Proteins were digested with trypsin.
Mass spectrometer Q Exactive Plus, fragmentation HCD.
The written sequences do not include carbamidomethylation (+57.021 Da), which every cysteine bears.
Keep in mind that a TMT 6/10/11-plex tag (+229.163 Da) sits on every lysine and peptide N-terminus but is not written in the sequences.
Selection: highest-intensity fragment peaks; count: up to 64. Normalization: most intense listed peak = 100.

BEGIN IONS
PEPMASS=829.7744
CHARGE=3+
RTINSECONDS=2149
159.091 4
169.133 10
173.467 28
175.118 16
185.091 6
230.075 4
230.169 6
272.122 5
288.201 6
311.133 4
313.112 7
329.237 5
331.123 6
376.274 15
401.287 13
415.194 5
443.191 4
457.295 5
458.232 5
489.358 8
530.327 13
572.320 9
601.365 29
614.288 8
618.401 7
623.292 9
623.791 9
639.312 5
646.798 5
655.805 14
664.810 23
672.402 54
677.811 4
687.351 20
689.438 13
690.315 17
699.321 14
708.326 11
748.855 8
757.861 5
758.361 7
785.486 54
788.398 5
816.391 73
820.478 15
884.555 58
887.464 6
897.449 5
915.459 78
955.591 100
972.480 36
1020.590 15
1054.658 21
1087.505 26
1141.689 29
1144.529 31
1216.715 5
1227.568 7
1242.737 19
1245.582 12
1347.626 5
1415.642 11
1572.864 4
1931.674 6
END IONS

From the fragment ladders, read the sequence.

Precursor: m/z 829.7744; charge: 3+; neutral mass: 2486.301 Da.

y ions read from the C-terminal end; the starting point is water plus a proton (19.018):
y1 175.118: +156.100 = R
y2 288.201: +113.083 = L/I
y3 401.287: +113.086 = L/I
y4 530.327: +129.040 = E
y5 601.365: +71.038 = A
y6 672.402: +71.037 = A
y7 785.486: +113.084 = L/I
y8 884.555: +99.069 = V
y9 955.591: +71.036 = A
y10 1054.658: +99.067 = V
y11 1141.689: +87.031 = S
y12 1242.737: +101.048 = T
y? 1572.864: +330.127 = an open gap
Interval from the last y ion to the full peptide (MH+): 914.44 = an open gap

b ions read from the N-terminal end; the starting point is a proton (1.007):
b1 329.237: +328.230 = V with the terminal +229.16
b2 457.295: +128.058 = Q
b3 572.320: +115.025 = D
b4 687.351: +115.031 = D
b5 816.391: +129.040 = E
b6 915.459: +99.068 = V
b7 972.480: +57.021 = G
b8 1087.505: +115.025 = D
b9 1144.529: +57.024 = G
b10 1245.582: +101.053 = T

Result: VQDDEVGDGTTSVAVLAAELLR, 2486.307 Da (calculated). The masses do not tell L from I, so that choice is not read from the ladders.

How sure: 99%
Peak annotations: y1 at 175.12 | y2 at 288.20 | y3 at 401.29 | y4 at 530.33 | y5 at 601.37 | y6 at 672.40 | y7 at 785.49 | y8 at 884.56 | y9 at 955.59 | y10 at 1054.66 | y11 at 1141.69 | y12 at 1242.74 | y16 at 1572.86 | b1 at 329.24 | b2 at 457.30 | b3 at 572.32 | b4 at 687.35 | b5 at 816.39 | b6 at 915.46 | b7 at 972.48 | b8 at 1087.51 | b9 at 1144.53 | b10 at 1245.58 | b6-H2O at 897.45 | b10-H2O at 1227.57 | b12-H2O at 1415.64 | a5 at 788.40 | a6 at 887.46 | internal GDG at 230.08 | internal VGD at 272.12 | internal GDGT at 331.12 | cleaved tag at 230.17